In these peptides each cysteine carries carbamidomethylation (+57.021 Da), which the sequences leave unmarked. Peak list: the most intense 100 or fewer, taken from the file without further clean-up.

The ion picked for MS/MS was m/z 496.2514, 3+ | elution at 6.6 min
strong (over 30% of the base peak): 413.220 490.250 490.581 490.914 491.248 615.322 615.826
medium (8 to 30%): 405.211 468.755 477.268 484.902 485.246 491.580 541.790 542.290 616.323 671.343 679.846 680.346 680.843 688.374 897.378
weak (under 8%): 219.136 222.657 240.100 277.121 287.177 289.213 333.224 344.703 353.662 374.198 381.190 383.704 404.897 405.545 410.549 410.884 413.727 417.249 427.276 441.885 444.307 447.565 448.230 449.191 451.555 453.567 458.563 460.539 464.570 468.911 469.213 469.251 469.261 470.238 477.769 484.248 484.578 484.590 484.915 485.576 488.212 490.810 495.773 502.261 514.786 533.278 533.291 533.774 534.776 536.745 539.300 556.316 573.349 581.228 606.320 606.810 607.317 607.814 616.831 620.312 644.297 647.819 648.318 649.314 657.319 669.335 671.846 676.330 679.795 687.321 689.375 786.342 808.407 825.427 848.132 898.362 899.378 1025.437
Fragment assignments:
mz,ion
222.66,y(3)^2+
240.10,b(2)-H2O
277.12,EF internal
287.18,y(4)^2+
381.19,KHD internal
405.21,FEK internal
410.55,y(9)^3+
410.88,y(9)^3+ 13C
413.22,y(6)^2+
427.28,y(3)-NH3
444.31,y(3)
449.19,b(7)-NH3^2+
453.57,y(10)^3+
468.76,y(7)-NH3^2+
477.27,y(7)^2+
477.77,y(7)^2+ 13C
490.25,prec-H2O^3+
490.58,prec-NH3^3+
490.91,prec-NH3^3+ 13C
491.25,prec-NH3^3+ 13C2
491.58,prec-NH3^3+ 13C3
533.28,y(8)-NH3^2+
541.79,y(8)^2+
542.29,y(8)^2+ 13C
556.32,y(4)-NH3
573.35,y(4)
606.32,y(9)-H2O^2+
606.81,y(9)-NH3^2+
607.32,y(9)-NH3^2+ 13C
607.81,y(9)-NH3^2+ 13C2
615.32,y(9)^2+
615.83,y(9)^2+ 13C
616.32,y(9)^2+ 13C2
644.30,b(5)-H2O
647.82,b(10)-H2O^2+
648.32,b(10)-NH3^2+
671.34,y(5)-NH3
679.85,y(10)^2+
680.35,y(10)^2+ 13C
680.84,y(10)^2+ 13C2
688.37,y(5)
689.38,y(5) 13C
808.41,y(6)-NH3
825.43,y(6)
897.38,b(7)-NH3
1025.44,b(8)-H2O
Interpretation: QEFEKHDELRR
Confidence: secure, 99%
Elemental formula: C63H99N21O21; Mass error: -0.0 ppm; Bonds covered: 8 of 10; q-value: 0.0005; Observed mass: 1485.732 Da; Order not fixed by the main ion series: L9-R11

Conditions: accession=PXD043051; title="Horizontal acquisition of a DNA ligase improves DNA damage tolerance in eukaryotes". The biological source of the sample is Adineta vaga. Experimental condition: material: whole animal soluble protein extract. Digestion protease: trypsin. Mass spectrometer used: timsTOF Pro.